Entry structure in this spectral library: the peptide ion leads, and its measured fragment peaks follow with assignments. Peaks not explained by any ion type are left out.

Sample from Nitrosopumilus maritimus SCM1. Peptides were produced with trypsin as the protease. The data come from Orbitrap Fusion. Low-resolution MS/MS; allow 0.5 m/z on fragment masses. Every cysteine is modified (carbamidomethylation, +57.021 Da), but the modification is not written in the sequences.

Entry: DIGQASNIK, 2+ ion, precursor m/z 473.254
129.11	55	y1-18
147.15	47	y1
201.16	999	a2
229.16	124	b2
260.18	33	y2
374.28	37	y3
386.21	24	a4
461.32	92	y4
462.25	25	y4 M+1
532.32	199	y5
533.37	64	y5 M+1
554.28	29	b6-18
643.36	37	y6-17
660.44	42	y6
700.44	63	y7-17
717.44	593	y7
718.44	247	y7 M+1
P(correct): 99%